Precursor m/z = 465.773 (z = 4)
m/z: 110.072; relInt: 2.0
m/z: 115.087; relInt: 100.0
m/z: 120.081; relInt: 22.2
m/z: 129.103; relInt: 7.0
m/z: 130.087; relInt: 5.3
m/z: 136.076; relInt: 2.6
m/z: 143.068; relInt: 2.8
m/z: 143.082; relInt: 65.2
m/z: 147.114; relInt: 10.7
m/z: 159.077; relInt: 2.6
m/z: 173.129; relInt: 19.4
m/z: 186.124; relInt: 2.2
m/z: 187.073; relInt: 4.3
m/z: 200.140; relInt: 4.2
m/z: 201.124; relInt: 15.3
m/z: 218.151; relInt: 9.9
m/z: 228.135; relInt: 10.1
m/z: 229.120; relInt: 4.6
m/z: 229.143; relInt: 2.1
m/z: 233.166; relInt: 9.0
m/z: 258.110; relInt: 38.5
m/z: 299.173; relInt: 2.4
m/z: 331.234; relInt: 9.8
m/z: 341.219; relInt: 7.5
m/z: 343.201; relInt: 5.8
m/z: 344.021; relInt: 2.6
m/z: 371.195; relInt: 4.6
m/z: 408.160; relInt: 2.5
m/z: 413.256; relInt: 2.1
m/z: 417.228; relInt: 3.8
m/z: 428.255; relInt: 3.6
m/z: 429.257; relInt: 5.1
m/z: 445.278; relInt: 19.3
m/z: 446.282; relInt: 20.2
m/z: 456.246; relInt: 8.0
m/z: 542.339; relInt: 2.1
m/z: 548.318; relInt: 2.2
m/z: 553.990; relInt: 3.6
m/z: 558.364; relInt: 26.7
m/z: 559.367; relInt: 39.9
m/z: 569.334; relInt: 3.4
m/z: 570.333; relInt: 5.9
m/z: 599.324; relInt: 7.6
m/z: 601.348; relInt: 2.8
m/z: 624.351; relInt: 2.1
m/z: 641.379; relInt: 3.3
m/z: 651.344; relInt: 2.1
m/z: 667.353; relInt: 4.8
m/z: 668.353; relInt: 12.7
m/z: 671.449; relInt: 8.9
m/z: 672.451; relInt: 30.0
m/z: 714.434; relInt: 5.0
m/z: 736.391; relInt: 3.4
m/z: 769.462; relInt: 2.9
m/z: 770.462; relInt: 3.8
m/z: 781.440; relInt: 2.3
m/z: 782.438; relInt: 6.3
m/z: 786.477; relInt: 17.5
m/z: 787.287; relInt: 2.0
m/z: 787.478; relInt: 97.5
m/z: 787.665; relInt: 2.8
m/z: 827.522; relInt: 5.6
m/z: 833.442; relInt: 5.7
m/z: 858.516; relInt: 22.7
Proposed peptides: {"SLSFRPLILPHSSHIR": "90%"}
Mods: none
Calculated monoisotopic mass: 1859.0530 Da
Intensity explained: 11%
Bonds covered: 4 of 15
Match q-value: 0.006
Source protein: NADH kinase POS5, mitochondrial (POS5, Q06892)
Fragment annotation:
120.081 → imm(F)
173.129 → a2
201.124 → b2
599.324 → y5
833.442 → y7
417.228 → y7++
553.990 → y14+++
736.391 → y6
110.072 → imm(H)

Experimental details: The sample was prepared from Saccharomyces cerevisiae. Sample conditions: material: mitochondria; genotype: wild type; method: Orbitrap Exploris 480, DDA positive mode. Enzyme used for proteolysis: trypsin. Fragmentation: HCD.